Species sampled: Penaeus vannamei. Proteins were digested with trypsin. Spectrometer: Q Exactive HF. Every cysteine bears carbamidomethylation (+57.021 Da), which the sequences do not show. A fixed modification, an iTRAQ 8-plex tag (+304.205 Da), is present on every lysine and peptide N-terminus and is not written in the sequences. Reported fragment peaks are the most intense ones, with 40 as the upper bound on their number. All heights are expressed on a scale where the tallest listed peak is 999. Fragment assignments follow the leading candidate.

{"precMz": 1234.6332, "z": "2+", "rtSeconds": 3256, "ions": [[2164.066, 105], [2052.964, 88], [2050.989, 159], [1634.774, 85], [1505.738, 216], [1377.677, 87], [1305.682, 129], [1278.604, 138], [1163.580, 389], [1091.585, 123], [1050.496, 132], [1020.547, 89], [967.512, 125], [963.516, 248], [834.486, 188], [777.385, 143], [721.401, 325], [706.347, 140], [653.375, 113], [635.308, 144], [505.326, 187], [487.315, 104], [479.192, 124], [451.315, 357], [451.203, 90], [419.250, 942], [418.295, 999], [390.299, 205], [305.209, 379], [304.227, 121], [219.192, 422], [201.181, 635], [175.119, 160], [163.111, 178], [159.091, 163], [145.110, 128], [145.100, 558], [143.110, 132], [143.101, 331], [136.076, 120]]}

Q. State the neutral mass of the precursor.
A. 2467.252 Da [(m/z − 1.00728) × 2].

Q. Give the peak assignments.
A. y1 (175.119), y6 (635.308), y7 (706.347), y8 (777.385), y10 (1050.496), y11 (1163.580), y12 (1278.604), y13 (1377.677), y15 (1505.738), y16 (1634.774), b1 (418.295), b2 (505.326), b4 (721.401), b5 (834.486), b7 (1020.547), b8 (1091.585), b10 (1305.682), b2-H2O (487.315), a1 (390.299), imm. W (159.091)

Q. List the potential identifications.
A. {"ISSELEGAVDLSWAAGSNTTR": 0.99}

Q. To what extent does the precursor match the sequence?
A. The mass error is +0.8 ppm, as the calculated m/z is 1234.6322.

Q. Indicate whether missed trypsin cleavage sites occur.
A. None present.